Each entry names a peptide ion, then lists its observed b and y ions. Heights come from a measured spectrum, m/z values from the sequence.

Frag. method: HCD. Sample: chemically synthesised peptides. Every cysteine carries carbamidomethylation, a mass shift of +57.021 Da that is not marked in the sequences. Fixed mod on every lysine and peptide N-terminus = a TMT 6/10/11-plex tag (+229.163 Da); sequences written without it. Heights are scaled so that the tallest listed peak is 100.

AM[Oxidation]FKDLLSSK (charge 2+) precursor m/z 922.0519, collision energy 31
	[301.21,22] [b1]
	[376.28,34] [y1]
	[448.24,9] [b2]
	[463.31,31] [y2]
	[534.30,19] [b5²⁺]
	[550.34,50] [y3]
	[590.84,3] [b6²⁺]
	[595.31,3] [b3]
	[624.90,8] [y7²⁺]
	[647.39,11] [b7²⁺]
	[663.42,21] [y4]
	[690.90,4] [b8²⁺]
	[698.43,14] [y8²⁺]
	[734.42,4] [b9²⁺]
	[771.95,20] [y9²⁺]
	[776.51,100] [y5]
	[891.53,26] [y6]
	[952.57,11] [b4]
	[1067.60,52] [b5]
	[1180.68,10] [b6]
	[1248.79,10] [y7]
	[1293.76,17] [b7]
	[1380.80,8] [b8]
	[1395.86,10] [y8]
	[1467.83,5] [b9]

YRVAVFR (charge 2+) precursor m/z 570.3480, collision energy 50
	[175.12,100] [y1]
	[322.19,9] [y2]
	[360.22,6] [b4²⁺]
	[393.23,17] [b1]
	[421.26,6] [y3]
	[492.29,12] [y4]
	[549.33,12] [b2]
	[591.36,11] [y5]
	[648.40,6] [b3]
	[719.44,6] [b4]

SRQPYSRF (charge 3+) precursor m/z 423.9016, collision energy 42
	[166.09,22] [y1]
	[237.16,100] [b2²⁺]
	[301.18,42] [b3²⁺]
	[317.20,52] [b1]
	[322.19,14] [y2]
	[335.17,4] [y5²⁺]
	[349.71,14] [b4²⁺]
	[409.22,75] [y3]
	[473.30,84] [b2]
	[474.76,27] [b6²⁺]
	[477.25,4] [y7²⁺]
	[572.28,75] [y4]
	[669.34,84] [y5]
	[797.39,9] [y6]

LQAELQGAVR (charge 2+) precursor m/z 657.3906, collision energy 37
	[175.12,97] [y1]
	[274.19,8] [y2]
	[322.20,1] [y6²⁺]
	[343.25,67] [b1]
	[345.22,6] [y3]
	[402.25,16] [y4]
	[471.31,48] [b2]
	[530.30,12] [y5]
	[542.35,28] [b3]
	[643.39,62] [y6]
	[671.39,100] [b4]
	[772.43,17] [y7]
	[784.48,43] [b5]
	[843.47,39] [y8]
	[912.54,22] [b6]
	[969.56,28] [b7]
	[971.53,63] [y9]
	[1040.59,32] [b8]
	[1139.66,18] [b9]

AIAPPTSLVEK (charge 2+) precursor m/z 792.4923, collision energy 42
	[301.21,100] [b1]
	[376.28,27] [y1]
	[414.29,79] [b2]
	[485.33,54] [b3]
	[501.81,1] [y7²⁺]
	[505.32,24] [y2]
	[550.33,7] [y8²⁺]
	[582.38,2] [b4]
	[604.39,16] [y3]
	[717.47,8] [y4]
	[780.48,1] [b6]
	[804.50,10] [y5]
	[867.51,3] [b7]
	[905.55,5] [y6]
	[980.60,1] [b8]
	[1002.60,13] [y7]
	[1079.67,1] [b9]
	[1099.66,21] [y8]
	[1170.69,3] [y9]

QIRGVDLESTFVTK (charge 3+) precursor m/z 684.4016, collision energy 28
	[120.08,5] [imm(F)]
	[288.70,2] [y3²⁺]
	[314.21,5] [b3²⁺]
	[358.23,2] [b1]
	[362.23,2] [y4²⁺]
	[376.28,19] [y1]
	[392.26,3] [b5²⁺]
	[449.77,100] [b6²⁺]
	[471.31,1] [b2]
	[477.32,61] [y2]
	[506.31,6] [b7²⁺]
	[570.83,35] [b8²⁺]
	[576.39,38] [y3]
	[614.35,17] [b9²⁺]
	[664.87,40] [b10²⁺]
	[723.46,22] [y4]
	[738.41,45] [b11²⁺]
	[787.94,32] [b12²⁺]
	[824.51,6] [y5]
	[838.46,7] [b13²⁺]
	[847.49,3] [y13²⁺]
	[898.53,2] [b6]
	[911.54,11] [y6]
	[1011.61,2] [b7]
	[1040.58,2] [y7]
	[1140.66,2] [b8]
	[1153.67,12] [y8]
	[1328.74,2] [b10]
	[1475.81,1] [b11]

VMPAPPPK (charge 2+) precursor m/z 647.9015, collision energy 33
	[329.24,58] [b1]
	[334.22,13] [y4²⁺]
	[376.28,9] [y1]
	[460.28,68] [b2]
	[473.33,18] [y2]
	[483.79,2] [y7²⁺]
	[557.33,4] [b3]
	[570.38,30] [y3]
	[628.37,36] [b4]
	[667.43,100] [y4]
	[725.42,2] [b5]
	[738.47,7] [y5]
	[835.52,22] [y6]
	[966.56,7] [y7]

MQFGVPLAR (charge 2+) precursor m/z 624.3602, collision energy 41
	[175.12,83] [y1]
	[246.16,9] [y2]
	[359.24,2] [y3]
	[361.21,35] [b1]
	[456.29,34] [y4]
	[489.27,48] [b2]
	[555.36,4] [y5]
	[612.38,15] [y6]
	[636.34,21] [b3]
	[693.36,100] [b4]
	[759.45,18] [y7]
	[792.43,62] [b5]
	[887.51,17] [y8]
	[889.48,3] [b6]
	[1002.56,4] [b7]

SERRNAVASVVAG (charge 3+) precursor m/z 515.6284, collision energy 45
	[147.08,68] [y2]
	[246.14,3] [y3]
	[317.20,6] [b1]
	[379.73,6] [b4²⁺]
	[436.75,12] [b5²⁺]
	[446.24,23] [b2]
	[472.27,25] [y10²⁺]
	[521.80,35] [b7²⁺]
	[557.32,51] [b8²⁺]
	[600.84,100] [b9²⁺]
	[602.35,9] [b3]
	[650.37,22] [b10²⁺]
	[673.39,3] [y8]
	[872.49,8] [b5]

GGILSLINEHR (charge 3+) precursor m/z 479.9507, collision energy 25
	[156.59,3] [y2²⁺]
	[175.12,9] [y1]
	[278.14,10] [y4²⁺]
	[312.18,18] [y2]
	[334.68,29] [y5²⁺]
	[344.21,2] [b2]
	[391.22,14] [y6²⁺]
	[434.74,17] [y7²⁺]
	[441.22,15] [y3]
	[457.30,44] [b3]
	[491.28,5] [y8²⁺]
	[555.26,100] [y4]
	[570.38,31] [b4]
	[632.37,4] [b10²⁺]
	[657.41,59] [b5]
	[668.35,61] [y5]
	[770.50,51] [b6]
	[781.43,11] [y6]
	[868.46,16] [y7]
	[883.58,3] [b7]
	[1126.67,1] [b9]

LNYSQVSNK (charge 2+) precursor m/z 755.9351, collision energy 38
	[343.25,91] [b1]
	[376.28,100] [y1]
	[457.30,93] [b2]
	[490.32,40] [y2]
	[577.35,100] [y3]
	[620.36,40] [b3]
	[676.42,41] [y4]
	[707.39,35] [b4]
	[804.48,23] [y5]
	[835.45,67] [b5]
	[891.51,39] [y6]
	[934.52,35] [b6]
	[1021.55,13] [b7]
	[1054.57,19] [y7]
	[1135.59,10] [b8]
	[1168.62,25] [y8]

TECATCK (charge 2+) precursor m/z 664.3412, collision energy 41
	[331.22,72] [b1]
	[376.28,66] [y1]
	[460.26,84] [b2]
	[536.31,100] [y2]
	[620.29,75] [b3]
	[637.35,70] [y3]
	[691.33,67] [b4]
	[708.39,51] [y4]
	[792.38,58] [b5]
	[868.42,76] [y5]
	[997.46,53] [y6]